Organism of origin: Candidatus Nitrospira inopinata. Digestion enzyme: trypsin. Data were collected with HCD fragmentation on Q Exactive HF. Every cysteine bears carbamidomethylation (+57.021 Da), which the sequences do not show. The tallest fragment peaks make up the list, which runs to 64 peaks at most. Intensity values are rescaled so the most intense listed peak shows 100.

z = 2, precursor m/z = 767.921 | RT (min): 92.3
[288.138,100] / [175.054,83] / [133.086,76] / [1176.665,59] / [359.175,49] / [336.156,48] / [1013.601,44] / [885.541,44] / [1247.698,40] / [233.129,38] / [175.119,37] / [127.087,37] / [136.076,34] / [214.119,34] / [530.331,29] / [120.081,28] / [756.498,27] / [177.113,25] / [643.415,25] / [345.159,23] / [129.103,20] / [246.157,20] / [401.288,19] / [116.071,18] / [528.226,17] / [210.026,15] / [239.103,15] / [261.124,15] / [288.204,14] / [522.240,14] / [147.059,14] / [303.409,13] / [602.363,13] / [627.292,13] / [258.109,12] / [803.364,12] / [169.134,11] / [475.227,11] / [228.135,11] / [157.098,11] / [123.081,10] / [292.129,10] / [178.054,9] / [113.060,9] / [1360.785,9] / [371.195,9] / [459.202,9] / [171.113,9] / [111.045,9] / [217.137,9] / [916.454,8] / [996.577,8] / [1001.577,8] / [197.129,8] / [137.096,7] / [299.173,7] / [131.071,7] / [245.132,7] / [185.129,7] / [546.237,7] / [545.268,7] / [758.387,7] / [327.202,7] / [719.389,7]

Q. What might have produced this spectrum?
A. {"[Carbamyl]-MLAYQELLELIR": "probable, 90%"}

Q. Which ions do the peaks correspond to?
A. 175.12 -> y1 | 288.20 -> y2 | 401.29 -> y3 | 530.33 -> y4 | 643.42 -> y5 | 756.50 -> y6 | 885.54 -> y7 | 1013.60 -> y8 | 1176.67 -> y9 | 1247.70 -> y10 | 1360.79 -> y11 | 175.05 -> b1 | 288.14 -> b2 | 359.18 -> b3 | 522.24 -> b4 | 996.58 -> y8-NH3 | 147.06 -> a1 | 185.13 -> internal LA | 258.11 -> internal QE | 292.13 -> internal YQ | 371.20 -> internal QEL | 136.08 -> immonium Y